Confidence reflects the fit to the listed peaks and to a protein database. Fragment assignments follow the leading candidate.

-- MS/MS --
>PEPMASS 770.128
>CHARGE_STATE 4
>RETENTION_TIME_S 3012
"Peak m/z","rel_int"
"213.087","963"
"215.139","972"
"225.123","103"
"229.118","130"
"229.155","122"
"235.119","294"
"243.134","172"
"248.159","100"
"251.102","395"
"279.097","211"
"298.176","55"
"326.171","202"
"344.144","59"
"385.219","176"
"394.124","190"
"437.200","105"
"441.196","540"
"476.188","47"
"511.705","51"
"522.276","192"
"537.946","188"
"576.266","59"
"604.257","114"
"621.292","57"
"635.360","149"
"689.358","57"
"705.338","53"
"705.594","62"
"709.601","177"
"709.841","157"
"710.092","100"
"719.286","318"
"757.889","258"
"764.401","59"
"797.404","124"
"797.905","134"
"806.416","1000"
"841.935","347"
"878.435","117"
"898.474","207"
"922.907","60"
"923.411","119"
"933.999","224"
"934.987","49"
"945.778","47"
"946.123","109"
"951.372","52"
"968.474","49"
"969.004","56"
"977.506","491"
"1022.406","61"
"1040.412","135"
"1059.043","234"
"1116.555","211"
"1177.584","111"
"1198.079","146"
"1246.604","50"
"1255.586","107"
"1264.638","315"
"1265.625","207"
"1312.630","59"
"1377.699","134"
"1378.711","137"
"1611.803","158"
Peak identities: y2 +TK = 248.159, y3 +H = 385.219, y4 +H = 522.276, y5 +L = 635.360, y6 +E = 764.401, y7 +N = 878.435, y10 +GEI = 1177.584, y11 +S = 1264.638, y12 +I = 1377.699, y12++ = 689.358, y13++ +H = 757.889, y14 +P = 1611.803, y14++ = 806.416, y14+++ = 537.946, y15++ +A = 841.935, y16++ +L = 898.474, y17++ +A = 933.999, y18++ +S = 977.506, y19++ +Y = 1059.043, y20++ +D = 1116.555, y21++ +Y = 1198.079, y22++ +D = 1255.586, y25+++ +PDL = 945.778, b2 +EL = 243.134, y11-H2O = 1246.604, y14-H2O++ = 797.404, y14-NH3++ = 797.905, y18-NH3++ = 969.004, b2-H2O = 225.123, b4-H2O = 437.200, a2 = 215.139, internal-PD = 213.087, internal-DL = 229.118, internal-PH = 235.119, internal-YS = 251.102, internal-DY = 279.097, internal-LPD = 326.171, internal-DLD = 344.144, internal-DYD = 394.124, internal-PDLD = 441.196, internal-PDLDY = 604.257, internal-PDLDYD = 719.286, y12 isotope = 1378.711
Possible identities:
1. ELPDLDYDYSALAPHISGEINELHHTK (prob. 99%)
Formula: C137H205N35O46 | Calculated mass: 3076.4778 Da | Taxon: Amycolatopsis mediterranei | Order taken from the database: E1-L2, P3-L5, G18-I20, T26-K27

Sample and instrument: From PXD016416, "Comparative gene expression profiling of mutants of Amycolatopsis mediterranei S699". The sample was taken from Amycolatopsis mediterranei S699. Sample details: material: cells. Digest: trypsin. The mass spectrometer was Q Exactive.